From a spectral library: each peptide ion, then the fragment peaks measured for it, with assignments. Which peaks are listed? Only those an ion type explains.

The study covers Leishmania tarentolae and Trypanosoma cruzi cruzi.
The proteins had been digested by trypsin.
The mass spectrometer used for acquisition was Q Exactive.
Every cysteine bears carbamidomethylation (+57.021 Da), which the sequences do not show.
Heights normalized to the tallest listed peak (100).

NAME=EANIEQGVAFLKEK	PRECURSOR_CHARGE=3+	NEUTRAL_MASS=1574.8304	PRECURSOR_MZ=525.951
| Peak | mass | rel_int % | ion |
| :--- | :--- | :--- | :--- |
| 1 | 120.0806 | 25.5 | F immonium |
| 2 | 129.1022 | 62.1 | y1-H2O |
| 3 | 147.1126 | 14.5 | y1 |
| 4 | 173.0919 | 24.2 | a2 |
| 5 | 183.0764 | 50.2 | b2-H2O |
| 6 | 186.0877 | 19.8 | internal AN |
| 7 | 200.1398 | 37.5 | internal NI-CO |
| 8 | 201.0868 | 20.9 | b2 |
| 9 | 228.1342 | 14.1 | internal NI |
| 10 | 258.1455 | 12.1 | y2-H2O |
| 11 | 276.1572 | 13.1 | y2 |
| 12 | 297.1200 | 100.0 | b3-H2O |
| 13 | 315.1279 | 18.6 | b3 |
| 14 | 404.2510 | 23.1 | y3 |
| 15 | 460.2936 | 14.1 | internal AFLK |
| 16 | 501.7878 | 18.6 | y9-NH3²⁺ |
| 17 | 517.3370 | 24.2 | y4 |
| 18 | 566.3115 | 19.7 | y10-NH3²⁺ |
| 19 | 664.4041 | 34.7 | y5 |
| 20 | 735.4368 | 55.8 | y6 |
| 21 | 891.5322 | 32.0 | y8 |
END
Conf.: 99%

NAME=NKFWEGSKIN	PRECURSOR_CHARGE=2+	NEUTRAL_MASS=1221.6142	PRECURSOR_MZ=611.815
| Peak | mass | rel_int % | ion |
| :--- | :--- | :--- | :--- |
| 1 | 86.0968 | 36.6 | L/I immonium |
| 2 | 133.0607 | 23.0 | y1 |
| 3 | 159.0914 | 13.7 | W immonium |
| 4 | 198.1235 | 33.3 | internal SK-H2O |
| 5 | 216.1336 | 18.5 | internal SK |
| 6 | 226.1180 | 100.0 | b2-NH3 |
| 7 | 243.1444 | 60.1 | b2 |
| 8 | 246.1450 | 20.9 | y2 |
| 9 | 273.1543 | 15.4 | internal GSK |
| 10 | 334.1545 | 18.5 | internal FW |
| 11 | 372.2010 | 19.5 | b3-H2O |
| 12 | 373.1862 | 19.3 | b3-NH3 |
| 13 | 374.2374 | 16.6 | y3 |
| 14 | 386.2374 | 16.5 | internal GSKI |
| 15 | 390.2127 | 59.5 | b3 |
| 16 | 402.1978 | 18.4 | internal EGSK |
| 17 | 518.2902 | 26.7 | y5 |
| 18 | 603.2999 | 27.0 | parent-NH3²⁺ |
| 19 | 629.3233 | 16.7 | y6-H2O |
| 20 | 647.3337 | 24.8 | y6 |
| 21 | 833.4171 | 48.2 | y7 |
| 22 | 963.4611 | 15.9 | y8-NH3 |
| 23 | 977.4764 | 15.3 | b8 |
| 24 | 980.4777 | 51.4 | y8 |
END
Conf.: 99%

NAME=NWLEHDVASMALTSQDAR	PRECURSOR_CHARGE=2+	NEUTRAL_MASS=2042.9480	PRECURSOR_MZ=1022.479
| Peak | mass | rel_int % | ion |
| :--- | :--- | :--- | :--- |
| 1 | 175.1194 | 19.9 | y1 |
| 2 | 246.1556 | 100.0 | y2 |
| 3 | 273.1341 | 52.7 | a2 |
| 4 | 301.1288 | 82.9 | b2 |
| 5 | 414.2137 | 53.0 | b3 |
| 6 | 677.3206 | 21.7 | y6 |
| 7 | 795.3423 | 37.9 | b6 |
| 8 | 861.4406 | 22.5 | y8 |
| 9 | 894.4172 | 28.1 | b7 |
| 10 | 1079.5132 | 38.9 | y10 |
| 11 | 1150.5566 | 86.7 | y11 |
| 12 | 1249.6196 | 51.6 | y12 |
| 13 | 1364.6488 | 58.1 | y13 |
| 14 | 1501.7083 | 38.6 | y14 |
| 15 | 1630.7504 | 24.9 | y15 |
END
Conf.: 99%

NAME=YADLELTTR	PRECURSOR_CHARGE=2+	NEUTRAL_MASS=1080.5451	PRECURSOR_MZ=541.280
| Peak | mass | rel_int % | ion |
| :--- | :--- | :--- | :--- |
| 1 | 86.0969 | 5.7 | L/I immonium |
| 2 | 136.0757 | 100.0 | Y immonium |
| 3 | 175.1188 | 6.5 | y1 |
| 4 | 201.1235 | 4.8 | internal DL-CO |
| 5 | 207.1127 | 50.9 | a2 |
| 6 | 229.1192 | 2.8 | internal DL |
| 7 | 235.1078 | 23.5 | b2 |
| 8 | 243.1353 | 2.5 | internal LE |
| 9 | 350.1348 | 25.8 | b3 |
| 10 | 358.1617 | 2.4 | internal DLE |
| 11 | 377.2131 | 8.2 | y3 |
| 12 | 490.2974 | 18.1 | y4 |
| 13 | 601.3348 | 2.4 | y5-H2O |
| 14 | 619.3408 | 28.7 | y5 |
| 15 | 732.4255 | 21.5 | y6 |
| 16 | 829.4388 | 2.1 | y7-H2O |
| 17 | 847.4515 | 59.0 | y7 |
| 18 | 918.4875 | 27.1 | y8 |
END
Conf.: 99%